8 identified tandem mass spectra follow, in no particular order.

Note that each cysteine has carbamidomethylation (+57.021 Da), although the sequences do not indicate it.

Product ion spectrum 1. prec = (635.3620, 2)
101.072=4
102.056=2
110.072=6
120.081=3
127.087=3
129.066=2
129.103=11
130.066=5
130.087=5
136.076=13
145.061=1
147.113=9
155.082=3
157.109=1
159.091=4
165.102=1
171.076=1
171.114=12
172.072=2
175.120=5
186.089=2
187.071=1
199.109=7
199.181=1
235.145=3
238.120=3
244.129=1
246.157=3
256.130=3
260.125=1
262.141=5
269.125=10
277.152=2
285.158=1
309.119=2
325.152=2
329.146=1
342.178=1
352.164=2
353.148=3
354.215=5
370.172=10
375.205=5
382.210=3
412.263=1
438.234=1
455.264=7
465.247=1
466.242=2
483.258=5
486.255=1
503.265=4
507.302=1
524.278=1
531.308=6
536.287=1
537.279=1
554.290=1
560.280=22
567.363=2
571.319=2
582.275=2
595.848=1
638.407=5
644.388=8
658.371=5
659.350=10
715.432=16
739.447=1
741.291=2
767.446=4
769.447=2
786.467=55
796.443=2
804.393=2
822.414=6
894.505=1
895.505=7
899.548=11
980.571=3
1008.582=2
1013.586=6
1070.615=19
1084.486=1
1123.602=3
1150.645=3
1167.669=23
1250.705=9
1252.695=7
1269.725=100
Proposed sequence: RLSPIAEQLDK
Chance of being right: 0.90
Annotated peaks: 101.072 = imm(Q), 102.056 = imm(E), 129.103 = y1-H2O, 130.087 = y1-NH3, 147.113 = y1, 244.129 = y2-H2O, 262.141 = y2, 486.255 = y4-NH3, 567.363 = b5, 638.407 = b6, 739.447 = a7, 767.446 = b7, 895.505 = b8, 1008.582 = b9, 1123.602 = b10, 1269.725 = prec
Further peaks fit a co-eluting peptide: TPGNIAAIRPMK/2 at m/z 634.86, with 199.109 = b2, 256.130 = b3, 370.172 = b4, 375.205 = y3, 483.258 = b5, 531.308 = y4, 715.432 = y6, 786.467 = y7, 899.548 = y8, 1070.615 = y10, 1167.669 = y11

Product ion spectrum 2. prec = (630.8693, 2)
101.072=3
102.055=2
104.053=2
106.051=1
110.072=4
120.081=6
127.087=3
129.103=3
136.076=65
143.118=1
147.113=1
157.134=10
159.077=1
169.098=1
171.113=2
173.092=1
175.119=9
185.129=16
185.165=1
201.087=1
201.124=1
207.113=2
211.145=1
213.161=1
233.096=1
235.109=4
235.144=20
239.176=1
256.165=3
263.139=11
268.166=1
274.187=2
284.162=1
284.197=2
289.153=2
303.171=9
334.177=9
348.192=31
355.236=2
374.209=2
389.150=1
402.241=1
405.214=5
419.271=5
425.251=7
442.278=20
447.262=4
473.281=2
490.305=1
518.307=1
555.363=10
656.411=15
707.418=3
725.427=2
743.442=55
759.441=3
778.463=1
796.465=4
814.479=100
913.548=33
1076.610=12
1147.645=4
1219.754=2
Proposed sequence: LAYVASTLPAVR
Chance of being right: 0.99
Annotated peaks: 136.076 = imm(Y), 143.118 = internal-VA-CO, 157.134 = a2, 159.077 = internal-AS, 169.098 = internal-PA, 171.113 = internal-VA, 175.119 = y1, 185.129 = b2, 207.113 = internal-AY-CO, 211.145 = internal-LP, 235.109 = internal-AY, 235.144 = internal-YV-CO, 263.139 = internal-YV, 268.166 = internal-PAV, 274.187 = y2, 334.177 = internal-AYV, 348.192 = b3, 405.214 = internal-AYVA, 425.251 = y4-NH3, 442.278 = y4, 447.262 = b4, 555.363 = y5, 656.411 = y6, 725.427 = y7-H2O, 743.442 = y7, 796.465 = y8-H2O, 814.479 = y8, 913.548 = y9, 1076.610 = y10, 1147.645 = y11

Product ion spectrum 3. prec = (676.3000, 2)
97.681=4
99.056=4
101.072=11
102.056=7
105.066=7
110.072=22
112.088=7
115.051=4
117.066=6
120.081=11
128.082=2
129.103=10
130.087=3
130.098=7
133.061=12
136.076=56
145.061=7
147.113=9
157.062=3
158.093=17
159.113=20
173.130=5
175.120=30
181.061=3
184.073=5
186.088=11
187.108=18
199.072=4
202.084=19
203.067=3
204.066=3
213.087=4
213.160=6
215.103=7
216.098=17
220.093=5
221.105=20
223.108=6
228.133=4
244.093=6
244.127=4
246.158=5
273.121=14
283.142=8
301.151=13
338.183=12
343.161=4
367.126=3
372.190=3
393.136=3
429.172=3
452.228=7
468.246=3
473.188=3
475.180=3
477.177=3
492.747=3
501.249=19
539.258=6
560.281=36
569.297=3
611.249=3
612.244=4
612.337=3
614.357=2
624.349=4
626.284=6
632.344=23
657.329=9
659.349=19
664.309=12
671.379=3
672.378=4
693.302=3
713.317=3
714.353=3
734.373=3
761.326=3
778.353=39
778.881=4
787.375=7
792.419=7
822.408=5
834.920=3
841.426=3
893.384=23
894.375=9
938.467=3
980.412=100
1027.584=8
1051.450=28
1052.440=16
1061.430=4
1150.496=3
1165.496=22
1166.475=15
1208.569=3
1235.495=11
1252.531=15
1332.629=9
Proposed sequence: VSNASDNYYYR
Chance of being right: 0.99
Annotated peaks: 112.088 = imm(R-NH3), 136.076 = imm(Y), 158.093 = y1-NH3, 159.113 = a2, 175.120 = y1, 184.073 = internal-SN-H2O, 186.088 = internal-NA, 187.108 = b2, 202.084 = internal-SN, 203.067 = internal-SD, 273.121 = internal-SNA, 283.142 = b3-H2O, 301.151 = b3, 338.183 = y2, 372.190 = b4, 501.249 = y3, 664.309 = y4, 761.326 = y5-NH3, 778.353 = y5, 893.384 = y6, 980.412 = y7, 1051.450 = y8, 1165.496 = y9, 1235.495 = y10-NH3, 1252.531 = y10

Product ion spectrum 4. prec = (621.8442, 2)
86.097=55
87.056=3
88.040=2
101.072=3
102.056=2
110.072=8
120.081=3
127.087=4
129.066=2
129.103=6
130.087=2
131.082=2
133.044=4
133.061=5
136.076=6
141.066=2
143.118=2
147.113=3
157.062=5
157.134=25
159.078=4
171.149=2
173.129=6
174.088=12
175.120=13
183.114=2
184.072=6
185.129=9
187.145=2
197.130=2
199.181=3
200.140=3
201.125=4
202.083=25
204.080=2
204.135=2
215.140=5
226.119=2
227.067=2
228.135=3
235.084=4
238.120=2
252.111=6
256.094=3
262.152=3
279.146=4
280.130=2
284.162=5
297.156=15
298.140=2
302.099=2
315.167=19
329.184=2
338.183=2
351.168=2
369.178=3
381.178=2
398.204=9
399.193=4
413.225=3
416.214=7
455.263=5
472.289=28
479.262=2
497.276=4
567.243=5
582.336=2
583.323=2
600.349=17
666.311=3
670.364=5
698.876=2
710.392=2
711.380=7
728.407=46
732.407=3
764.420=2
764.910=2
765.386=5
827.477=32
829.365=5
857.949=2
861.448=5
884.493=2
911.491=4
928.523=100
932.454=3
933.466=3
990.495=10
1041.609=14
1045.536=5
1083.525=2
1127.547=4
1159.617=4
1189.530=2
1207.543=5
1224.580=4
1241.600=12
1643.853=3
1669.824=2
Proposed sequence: NSITVQQPLSR
Chance of being right: 0.99
Annotated peaks: 86.097 = imm(L/I), 87.056 = a1, 101.072 = imm(Q), 173.129 = internal-SI-CO, 174.088 = a2, 175.120 = y1, 183.114 = internal-SI-H2O, 184.072 = b2-H2O, 187.145 = internal-IT-CO, 197.130 = internal-IT-H2O, 200.140 = internal-VQ-CO, 201.125 = internal-SI, 202.083 = b2, 215.140 = internal-IT, 226.119 = internal-QP, 228.135 = internal-VQ, 262.152 = y2, 297.156 = b3-H2O, 298.140 = b3-NH3, 315.167 = b3, 329.184 = internal-TVQ, 398.204 = b4-H2O, 399.193 = b4-NH3, 416.214 = b4, 455.263 = y4-NH3, 472.289 = y4, 497.276 = b5-H2O, 582.336 = y5-H2O, 583.323 = y5-NH3, 600.349 = y5, 710.392 = y6-H2O, 711.380 = y6-NH3, 728.407 = y6, 827.477 = y7, 911.491 = y8-NH3, 928.523 = y8, 1041.609 = y9

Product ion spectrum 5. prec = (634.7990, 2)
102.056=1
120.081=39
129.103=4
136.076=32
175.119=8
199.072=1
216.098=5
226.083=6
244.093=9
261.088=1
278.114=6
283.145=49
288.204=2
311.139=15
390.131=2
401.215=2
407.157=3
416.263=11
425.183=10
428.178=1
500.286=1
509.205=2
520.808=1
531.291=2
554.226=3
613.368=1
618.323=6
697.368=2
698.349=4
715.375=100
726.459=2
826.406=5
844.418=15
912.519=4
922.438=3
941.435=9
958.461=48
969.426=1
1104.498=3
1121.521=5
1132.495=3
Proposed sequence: FYNEPSDQLR
Chance of being right: 0.99
Annotated peaks: 102.056 = imm(E), 120.081 = imm(F), 136.076 = imm(Y), 175.119 = y1, 216.098 = internal-NE-CO, 226.083 = internal-NE-H2O, 244.093 = internal-NE, 278.114 = internal-YN, 283.145 = a2, 288.204 = y2, 311.139 = b2, 407.157 = internal-YNE, 416.263 = y3, 425.183 = b3, 428.178 = internal-NEPS, 531.291 = y4, 554.226 = b4, 618.323 = y5, 697.368 = y6-H2O, 698.349 = y6-NH3, 715.375 = y6, 826.406 = y7-H2O, 844.418 = y7, 941.435 = y8-NH3, 958.461 = y8, 1104.498 = y9-NH3, 1121.521 = y9

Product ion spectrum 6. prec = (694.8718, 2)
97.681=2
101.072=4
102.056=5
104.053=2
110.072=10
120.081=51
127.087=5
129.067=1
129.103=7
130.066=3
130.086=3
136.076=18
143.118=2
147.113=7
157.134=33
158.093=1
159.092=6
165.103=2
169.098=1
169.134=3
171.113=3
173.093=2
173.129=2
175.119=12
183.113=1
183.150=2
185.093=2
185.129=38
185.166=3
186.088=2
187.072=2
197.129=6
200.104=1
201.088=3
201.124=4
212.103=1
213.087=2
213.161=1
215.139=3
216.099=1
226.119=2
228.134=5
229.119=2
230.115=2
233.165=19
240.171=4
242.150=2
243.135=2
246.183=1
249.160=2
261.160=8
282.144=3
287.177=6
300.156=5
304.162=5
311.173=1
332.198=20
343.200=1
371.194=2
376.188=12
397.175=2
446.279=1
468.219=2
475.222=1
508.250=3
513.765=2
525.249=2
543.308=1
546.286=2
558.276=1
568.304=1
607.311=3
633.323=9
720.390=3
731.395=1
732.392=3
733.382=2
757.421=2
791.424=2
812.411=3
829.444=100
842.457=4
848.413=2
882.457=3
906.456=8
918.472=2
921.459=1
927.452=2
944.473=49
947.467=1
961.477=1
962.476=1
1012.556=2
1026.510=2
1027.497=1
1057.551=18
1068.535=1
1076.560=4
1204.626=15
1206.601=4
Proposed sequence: AIFIDPVSLEER
Chance of being right: 0.99
Annotated peaks: 102.056 = imm(E), 120.081 = imm(F), 157.134 = a2, 158.093 = y1-NH3, 169.134 = internal-PV-CO, 173.129 = internal-SL-CO, 175.119 = y1, 183.113 = internal-SL-H2O, 185.093 = internal-DP-CO, 185.129 = b2, 197.129 = internal-PV, 201.124 = internal-SL, 213.087 = internal-DP, 215.139 = internal-LE-CO, 229.119 = internal-ID, 233.165 = internal-IF-CO, 243.135 = internal-LE, 261.160 = internal-IF, 304.162 = y2, 332.198 = b3, 376.188 = internal-FID, 546.286 = y4, 633.323 = y5, 732.392 = y6, 812.411 = y7-NH3, 829.444 = y7, 927.452 = y8-NH3, 944.473 = y8, 1057.551 = y9, 1204.626 = y10

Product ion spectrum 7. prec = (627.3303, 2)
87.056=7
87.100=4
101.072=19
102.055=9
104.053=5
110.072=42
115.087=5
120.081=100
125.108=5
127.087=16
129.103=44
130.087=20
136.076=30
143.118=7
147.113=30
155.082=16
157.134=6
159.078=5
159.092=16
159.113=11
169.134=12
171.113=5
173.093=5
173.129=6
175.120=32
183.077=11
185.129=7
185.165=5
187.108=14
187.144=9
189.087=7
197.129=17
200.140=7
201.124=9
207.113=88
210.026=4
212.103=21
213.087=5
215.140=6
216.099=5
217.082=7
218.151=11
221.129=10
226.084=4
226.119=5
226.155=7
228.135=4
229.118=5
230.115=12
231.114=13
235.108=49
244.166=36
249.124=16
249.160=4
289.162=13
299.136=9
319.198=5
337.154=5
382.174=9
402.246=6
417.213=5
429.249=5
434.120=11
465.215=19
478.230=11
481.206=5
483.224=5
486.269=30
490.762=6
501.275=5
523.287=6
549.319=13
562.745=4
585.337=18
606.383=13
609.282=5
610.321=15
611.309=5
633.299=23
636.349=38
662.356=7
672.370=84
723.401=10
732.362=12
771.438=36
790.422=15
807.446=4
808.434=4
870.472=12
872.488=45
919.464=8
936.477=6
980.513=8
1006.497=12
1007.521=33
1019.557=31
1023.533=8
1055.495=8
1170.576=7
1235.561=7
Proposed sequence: SFFTVSVGGQPK
Chance of being right: 0.99
Annotated peaks: 101.072 = imm(Q), 120.081 = imm(F), 129.103 = y1-H2O, 130.087 = y1-NH3, 147.113 = y1, 159.113 = internal-VS-CO, 173.129 = internal-TV-CO, 187.108 = internal-VS, 201.124 = internal-TV, 207.113 = a2, 221.129 = internal-FT-CO, 226.119 = internal-QP, 226.155 = y2-H2O, 231.114 = internal-FT-H2O, 235.108 = b2, 244.166 = y2, 249.124 = internal-FT, 382.174 = b3, 429.249 = y4, 465.215 = b4-H2O, 483.224 = b4, 486.269 = y5, 501.275 = y10-H2O++, 585.337 = y6, 672.370 = y7, 771.438 = y8, 872.488 = y9, 1019.557 = y10

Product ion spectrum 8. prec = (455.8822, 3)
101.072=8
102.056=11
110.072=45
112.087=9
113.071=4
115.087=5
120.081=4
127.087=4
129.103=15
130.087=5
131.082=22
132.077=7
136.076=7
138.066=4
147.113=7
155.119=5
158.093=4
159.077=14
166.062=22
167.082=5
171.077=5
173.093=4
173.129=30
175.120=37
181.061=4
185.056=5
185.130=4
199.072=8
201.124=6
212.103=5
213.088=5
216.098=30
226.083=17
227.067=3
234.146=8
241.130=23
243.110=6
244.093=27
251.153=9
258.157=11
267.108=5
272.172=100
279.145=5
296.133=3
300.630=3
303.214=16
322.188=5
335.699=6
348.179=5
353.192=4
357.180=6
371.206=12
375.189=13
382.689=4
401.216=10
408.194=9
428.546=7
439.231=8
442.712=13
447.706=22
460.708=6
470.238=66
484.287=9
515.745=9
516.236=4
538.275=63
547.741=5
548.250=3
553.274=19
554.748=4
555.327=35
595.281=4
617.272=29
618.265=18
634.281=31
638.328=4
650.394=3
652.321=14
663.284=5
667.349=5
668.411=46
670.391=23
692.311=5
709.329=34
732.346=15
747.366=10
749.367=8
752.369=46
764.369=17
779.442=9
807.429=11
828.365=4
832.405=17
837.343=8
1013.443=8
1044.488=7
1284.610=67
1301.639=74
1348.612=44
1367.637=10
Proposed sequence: TRPDM(+15.99)PNHEPR
Chance of being right: 0.99
Annotated peaks: 102.056 = imm(E), 110.072 = imm(H), 112.087 = imm(R-NH3), 158.093 = y1-NH3, 175.120 = y1, 241.130 = b2-NH3, 258.157 = b2, 272.172 = y2, 300.630 = b5-NH3++, 375.189 = y6++, 401.216 = y3, 470.238 = b4, 538.275 = y4, 547.741 = b9++, 553.274 = b5-CH4SO, 554.748 = y9++, 617.272 = b5, 652.321 = y5, 732.346 = y6-NH3, 749.367 = y6, 764.369 = b7-CH4SO, 828.365 = b7, 832.405 = y7-CH4SO, 1044.488 = y9-CH4SO

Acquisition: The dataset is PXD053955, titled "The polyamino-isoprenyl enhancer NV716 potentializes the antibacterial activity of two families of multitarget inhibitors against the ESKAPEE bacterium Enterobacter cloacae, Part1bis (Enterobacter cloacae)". The biological source of the sample is Enterobacter cloacae. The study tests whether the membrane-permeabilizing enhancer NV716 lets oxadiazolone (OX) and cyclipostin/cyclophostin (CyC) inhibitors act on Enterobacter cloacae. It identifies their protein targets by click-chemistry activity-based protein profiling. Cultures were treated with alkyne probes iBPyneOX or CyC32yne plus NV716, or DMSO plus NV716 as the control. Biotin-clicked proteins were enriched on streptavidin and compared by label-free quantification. Enzymatic digestion was performed using trypsin. Data acquired on Q Exactive Plus. Where isotope peaks gave a fragment's charge, it was converted to its singly charged m/z.